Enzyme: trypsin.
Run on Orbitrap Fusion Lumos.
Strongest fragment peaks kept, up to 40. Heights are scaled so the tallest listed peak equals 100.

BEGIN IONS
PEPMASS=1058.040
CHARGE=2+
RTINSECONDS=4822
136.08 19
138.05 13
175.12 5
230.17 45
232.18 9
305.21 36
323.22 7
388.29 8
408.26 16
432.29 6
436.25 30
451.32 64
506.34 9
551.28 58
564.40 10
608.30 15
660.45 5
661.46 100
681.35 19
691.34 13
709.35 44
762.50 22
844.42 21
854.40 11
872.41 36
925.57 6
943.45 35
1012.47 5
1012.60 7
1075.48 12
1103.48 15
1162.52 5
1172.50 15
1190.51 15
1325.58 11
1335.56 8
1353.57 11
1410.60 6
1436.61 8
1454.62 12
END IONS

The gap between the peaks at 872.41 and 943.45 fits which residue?
Peak-to-peak difference 71.04; matches alanine (A), residue mass 71.04.

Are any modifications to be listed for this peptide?
Yes. Modification list: a TMTpro tag on the N-terminus, carbamidomethylation on C7 and a TMTpro tag on K13.

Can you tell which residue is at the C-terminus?
Lysine, written K.

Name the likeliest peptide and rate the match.
[TMTpro]-MDGTYAC[Carbamidomethyl]SYTPLK[TMTpro]
P(correct): 99%

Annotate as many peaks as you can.
- imm(Y), 136.08
- intact tag, 305.21
- a1, 408.26
- b1, 436.25
- y1, 451.32
- b2, 551.28
- y2, 564.40
- b3, 608.30
- y3, 661.46
- a4, 681.35
- b4-H2O, 691.34
- b4, 709.35
- y4, 762.50
- a5, 844.42
- b5-H2O, 854.40
- b5, 872.41
- y5, 925.57
- b6, 943.45
- y6, 1012.60
- a7, 1075.48
- b7, 1103.48
- a8, 1162.52
- b8-H2O, 1172.50
- b8, 1190.51
- a9, 1325.58
- b9-H2O, 1335.56
- b9, 1353.57
- b10-H2O, 1436.61
- b10, 1454.62

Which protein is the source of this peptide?
Filamin-B (Flnb, Q80X90), residues 700 to 712.

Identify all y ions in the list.
y1, y2, y3, y4, y5 and y6.

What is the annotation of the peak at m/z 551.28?
The signal at m/z 551.28 corresponds to b2, namely the first 2 residues (MD), charge 1+.